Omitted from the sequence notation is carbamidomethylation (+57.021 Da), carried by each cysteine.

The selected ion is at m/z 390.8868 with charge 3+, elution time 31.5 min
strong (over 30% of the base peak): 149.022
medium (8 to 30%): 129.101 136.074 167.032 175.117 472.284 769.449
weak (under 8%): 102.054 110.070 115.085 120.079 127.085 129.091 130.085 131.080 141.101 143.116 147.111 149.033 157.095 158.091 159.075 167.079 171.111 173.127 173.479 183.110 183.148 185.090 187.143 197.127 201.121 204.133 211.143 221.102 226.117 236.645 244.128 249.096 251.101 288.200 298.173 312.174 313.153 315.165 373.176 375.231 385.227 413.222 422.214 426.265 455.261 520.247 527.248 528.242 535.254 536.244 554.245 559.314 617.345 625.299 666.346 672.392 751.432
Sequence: ASDKPLSPSLR, probability 99%
Calculated monoisotopic mass: 1169.6404 Da
Error: -1.6 ppm
Intensity explained: 22%
Bonds covered: 8 of 10
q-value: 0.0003
Matched peaks: a2 131.080 | y1-NH3 158.091 | b2 159.075 | y1 175.117 | y4 2+ 236.645 | y2 288.200 | internal-PLS 298.173 | y3 375.231 | y7 2+ 385.227 | internal-KPLS 426.265 | y4-NH3 455.261 | y4 472.284 | y5 559.314 | y6 672.392 | y7-H2O 751.432 | y7 769.449

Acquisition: The specimen is from Labeo rohita. Sample details: material: intestine tissue; treatment: vehicle (PBS injection); time: 48 hours post infection. The peptides come from proteins digested with trypsin. Data were collected with HCD fragmentation on Orbitrap Fusion.